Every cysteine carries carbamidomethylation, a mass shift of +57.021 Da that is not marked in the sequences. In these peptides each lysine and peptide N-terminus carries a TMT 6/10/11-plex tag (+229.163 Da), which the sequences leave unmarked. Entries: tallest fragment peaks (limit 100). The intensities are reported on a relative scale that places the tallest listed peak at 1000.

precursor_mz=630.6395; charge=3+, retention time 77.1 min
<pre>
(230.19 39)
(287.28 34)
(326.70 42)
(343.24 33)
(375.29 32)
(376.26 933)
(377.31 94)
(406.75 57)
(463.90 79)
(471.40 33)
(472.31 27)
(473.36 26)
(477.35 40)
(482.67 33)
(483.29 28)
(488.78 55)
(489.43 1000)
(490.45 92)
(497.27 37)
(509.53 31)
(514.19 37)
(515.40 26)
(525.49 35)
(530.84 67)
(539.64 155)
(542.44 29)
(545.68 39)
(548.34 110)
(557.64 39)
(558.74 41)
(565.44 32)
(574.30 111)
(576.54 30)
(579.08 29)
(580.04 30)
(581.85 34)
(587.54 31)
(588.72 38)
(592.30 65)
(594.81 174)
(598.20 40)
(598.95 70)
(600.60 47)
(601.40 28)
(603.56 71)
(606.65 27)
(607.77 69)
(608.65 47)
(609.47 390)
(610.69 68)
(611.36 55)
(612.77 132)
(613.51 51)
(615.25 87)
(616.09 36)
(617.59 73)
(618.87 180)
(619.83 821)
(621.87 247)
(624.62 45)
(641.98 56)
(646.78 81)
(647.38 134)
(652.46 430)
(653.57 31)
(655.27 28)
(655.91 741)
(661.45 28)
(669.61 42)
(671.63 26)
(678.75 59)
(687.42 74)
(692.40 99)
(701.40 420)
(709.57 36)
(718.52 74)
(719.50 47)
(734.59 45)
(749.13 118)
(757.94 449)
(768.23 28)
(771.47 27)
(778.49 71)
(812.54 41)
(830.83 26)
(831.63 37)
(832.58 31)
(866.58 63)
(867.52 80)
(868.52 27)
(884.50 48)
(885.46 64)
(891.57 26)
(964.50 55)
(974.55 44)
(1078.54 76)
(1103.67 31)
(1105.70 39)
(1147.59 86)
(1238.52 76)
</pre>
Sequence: IEDM(+15.99)DDNCYLK (confident)
Molecular formula: C74[13C]8H130N16[15N]2O28S2
Theoretical neutral mass: 1888.8952 Da
Intensity explained: 47%
Backbone bonds with an ion: 6 of 10
Protein match: CD48 antigen (CD48, P09326)
Position in protein: 141-151
Protein's organism: Homo sapiens
Residues the ladder does not order: E2-D6
Matched peaks:
376.26 y1
489.43 y2
652.46 y3
812.54 y4
343.24 b1
964.50 b6
1078.54 b7
539.64 b7^2+
1238.52 b8
619.83 b8^2+
701.40 b9^2+
757.94 b10^2+
692.40 b9-H2O^2+
749.13 b10-H2O^2+
377.31 y1 isotope
490.45 y2 isotope
653.57 y3 isotope

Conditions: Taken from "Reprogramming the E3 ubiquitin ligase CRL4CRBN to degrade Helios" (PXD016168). organism=Homo sapiens. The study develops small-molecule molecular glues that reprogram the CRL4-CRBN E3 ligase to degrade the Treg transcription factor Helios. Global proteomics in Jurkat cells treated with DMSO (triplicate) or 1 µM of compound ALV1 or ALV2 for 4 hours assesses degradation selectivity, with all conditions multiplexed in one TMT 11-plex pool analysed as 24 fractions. Experimental condition: run type: fraction series; strain: Jurkat; material: cells; health: T-cell acute lymphoblastic leukemia cell line; time: 4 hours; tmt channels: vehicle (DMSO) x3, ALV1 1 µM, ALV2 1 µM; fraction: 12. Proteins were cut into peptides with trypsin. Spectra were acquired by CID fragmentation; the instrument was Orbitrap Fusion Lumos. Fragment m/z values are accurate only to about 0.5.